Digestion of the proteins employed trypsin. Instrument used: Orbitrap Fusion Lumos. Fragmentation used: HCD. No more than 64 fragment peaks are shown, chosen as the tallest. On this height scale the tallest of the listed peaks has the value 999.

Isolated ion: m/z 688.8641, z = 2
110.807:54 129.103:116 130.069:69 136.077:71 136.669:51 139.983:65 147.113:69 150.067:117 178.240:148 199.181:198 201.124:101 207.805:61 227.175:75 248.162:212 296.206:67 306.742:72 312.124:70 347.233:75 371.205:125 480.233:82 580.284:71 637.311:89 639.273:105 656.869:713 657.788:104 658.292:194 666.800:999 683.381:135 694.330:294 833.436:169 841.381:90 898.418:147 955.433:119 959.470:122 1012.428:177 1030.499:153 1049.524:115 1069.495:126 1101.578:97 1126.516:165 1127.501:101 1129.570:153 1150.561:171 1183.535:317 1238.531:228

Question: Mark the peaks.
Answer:
mz,ion
129.103,y1-18
147.113,y1
248.162,y2
347.233,y3
371.205,b3
480.233,b8(2+)
656.869,prec-64(2+)
683.381,b6
959.470,b8
1030.499,b9
1101.578,a10
1129.570,b10

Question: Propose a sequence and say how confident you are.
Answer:
1) RVDQLAM[Oxidation]EAVTK: 0.99

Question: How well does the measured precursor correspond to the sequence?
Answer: Computed m/z 688.8638, giving +0.5 ppm error.

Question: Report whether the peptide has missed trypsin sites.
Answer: Yes; the enzyme missed 1, after R1.

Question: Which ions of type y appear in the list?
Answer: y1, y2 and y3.